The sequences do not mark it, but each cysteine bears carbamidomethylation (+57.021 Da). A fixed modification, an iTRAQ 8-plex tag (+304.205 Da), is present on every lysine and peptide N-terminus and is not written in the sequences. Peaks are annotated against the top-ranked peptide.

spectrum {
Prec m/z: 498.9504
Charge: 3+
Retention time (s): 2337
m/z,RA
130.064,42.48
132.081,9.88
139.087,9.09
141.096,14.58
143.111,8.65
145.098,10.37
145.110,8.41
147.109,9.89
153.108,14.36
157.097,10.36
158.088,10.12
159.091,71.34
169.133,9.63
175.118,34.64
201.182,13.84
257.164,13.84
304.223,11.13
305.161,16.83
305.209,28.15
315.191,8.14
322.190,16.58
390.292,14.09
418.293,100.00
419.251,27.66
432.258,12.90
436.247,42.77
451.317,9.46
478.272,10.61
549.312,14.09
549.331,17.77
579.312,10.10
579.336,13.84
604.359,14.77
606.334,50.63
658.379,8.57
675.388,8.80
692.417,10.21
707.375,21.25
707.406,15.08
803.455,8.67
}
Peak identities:
ion	m/z
y1-NH3	158.088
imm. W	159.091
y1	175.118
y2-NH3	257.164
whole tag	305.209
a1	390.292
b1	418.293
y4	478.272
y5	549.312
y6	606.334
y7	707.375
ID: IPSWTGAGFVR, probability 0.99
Mods: only the fixed ones
Chemical formula: C63[13C]7H107N18[15N]O17
Monoisotopic mass: 1493.8298 Da
Precursor mass error: -0.3 ppm
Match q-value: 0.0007
Taxon: Felis catus
Observed mass: 1493.829 Da

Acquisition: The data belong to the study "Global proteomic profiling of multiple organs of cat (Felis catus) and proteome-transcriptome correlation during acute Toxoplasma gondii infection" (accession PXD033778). Material from Felis catus was analysed. The sample: time: 7 days post-infection. Proteolysis: trypsin. Mass spectrometer: TripleTOF 5600.